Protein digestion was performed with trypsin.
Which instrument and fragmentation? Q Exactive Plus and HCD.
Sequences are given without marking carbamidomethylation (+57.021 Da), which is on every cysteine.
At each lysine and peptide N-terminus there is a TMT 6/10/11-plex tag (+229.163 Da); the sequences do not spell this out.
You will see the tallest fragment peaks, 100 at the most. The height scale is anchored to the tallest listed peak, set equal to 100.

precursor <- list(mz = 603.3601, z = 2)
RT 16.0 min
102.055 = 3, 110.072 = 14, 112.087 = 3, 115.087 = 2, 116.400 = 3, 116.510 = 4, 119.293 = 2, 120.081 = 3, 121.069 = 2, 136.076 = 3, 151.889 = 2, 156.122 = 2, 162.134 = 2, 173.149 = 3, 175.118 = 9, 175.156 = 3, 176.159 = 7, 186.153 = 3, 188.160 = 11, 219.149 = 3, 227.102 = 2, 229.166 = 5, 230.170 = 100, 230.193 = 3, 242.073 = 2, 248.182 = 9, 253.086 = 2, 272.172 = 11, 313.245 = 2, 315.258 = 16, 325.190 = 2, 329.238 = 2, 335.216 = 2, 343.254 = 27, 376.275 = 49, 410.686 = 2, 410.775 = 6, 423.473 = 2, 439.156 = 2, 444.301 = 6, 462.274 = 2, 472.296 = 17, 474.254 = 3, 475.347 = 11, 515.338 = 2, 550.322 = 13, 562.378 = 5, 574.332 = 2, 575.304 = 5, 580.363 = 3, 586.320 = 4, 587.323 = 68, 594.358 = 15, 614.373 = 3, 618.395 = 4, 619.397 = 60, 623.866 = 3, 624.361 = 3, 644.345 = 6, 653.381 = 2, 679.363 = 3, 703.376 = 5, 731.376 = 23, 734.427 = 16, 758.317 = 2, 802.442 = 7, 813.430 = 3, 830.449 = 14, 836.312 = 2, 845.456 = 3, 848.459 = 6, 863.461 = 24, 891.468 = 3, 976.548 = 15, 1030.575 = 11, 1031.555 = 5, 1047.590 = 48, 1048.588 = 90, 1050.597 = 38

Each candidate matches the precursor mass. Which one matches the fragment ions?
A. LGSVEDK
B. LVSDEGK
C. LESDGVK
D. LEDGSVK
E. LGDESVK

D
Matched fragment ions of the b and y series: 4 for A, 4 for B, 8 for C, 12 for D and 8 for E.

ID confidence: 99%
Assignments:
- tag ion, 230.170
- b3, 587.323
- y4, 619.397
- y1, 376.275
- b1, 343.254
- y6, 863.461
- b5, 731.376
- b2, 472.296
- a1, 315.258
- y5, 734.427
- parent-H2O++, 594.358
- b6, 830.449
- y2, 475.347
- b4, 644.345
- a2, 444.301
- y3, 562.378
- immonium E, 102.055
- y6-H2O, 845.456